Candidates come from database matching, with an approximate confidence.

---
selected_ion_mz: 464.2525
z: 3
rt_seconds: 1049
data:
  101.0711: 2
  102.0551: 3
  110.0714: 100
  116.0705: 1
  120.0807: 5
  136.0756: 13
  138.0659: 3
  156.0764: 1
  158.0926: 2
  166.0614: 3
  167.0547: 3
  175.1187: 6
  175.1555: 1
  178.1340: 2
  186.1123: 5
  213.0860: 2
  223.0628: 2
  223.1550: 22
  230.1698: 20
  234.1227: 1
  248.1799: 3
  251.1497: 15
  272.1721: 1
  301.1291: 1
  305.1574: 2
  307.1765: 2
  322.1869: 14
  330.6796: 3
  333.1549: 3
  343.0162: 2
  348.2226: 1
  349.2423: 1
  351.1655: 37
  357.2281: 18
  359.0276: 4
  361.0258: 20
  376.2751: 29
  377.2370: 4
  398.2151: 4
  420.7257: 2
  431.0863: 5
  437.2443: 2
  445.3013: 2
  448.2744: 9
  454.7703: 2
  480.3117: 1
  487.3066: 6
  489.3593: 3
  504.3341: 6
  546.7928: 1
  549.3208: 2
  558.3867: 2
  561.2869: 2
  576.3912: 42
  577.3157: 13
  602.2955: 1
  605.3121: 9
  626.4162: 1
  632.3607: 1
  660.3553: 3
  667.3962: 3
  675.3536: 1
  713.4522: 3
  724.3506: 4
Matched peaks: 101.0711 (immonium Q), 102.0551 (immonium E), 120.0807 (immonium F), 136.0756 (immonium Y), 230.1698 (whole tag), 349.2423 (a1), 376.2751 (y1), 377.2370 (b1), 448.2744 (b2), 487.3066 (y2-17), 504.3341 (y2), 549.3208 (a3), 577.3157 (b3), 660.3553 (b4-64), 667.3962 (y3), 724.3506 (b4)
Rank 1: [TMT6plex]-FAEM[Oxidation]YQK[TMT6plex] (very high, 99%)
Molecular formula: C58[13C]8H101N11[15N]2O17S | Calculated monoisotopic mass: 1389.7368 Da | Explained intensity: 25% | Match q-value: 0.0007 | Protein: Annexin (ANXA7, A0A8V0ZHE1) | Species: Gallus gallus | Observed mass: 1389.736 Da | Order not shown by the fragments: none

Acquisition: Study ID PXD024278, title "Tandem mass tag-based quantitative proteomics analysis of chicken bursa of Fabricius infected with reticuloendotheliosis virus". Source organism: Gallus gallus. Conditions of this sample: strain: specific-pathogen-free chicken; material: bursa of Fabricius; fraction: 5. The protease used was trypsin. Which instrument and fragmentation? Q Exactive Plus and HCD.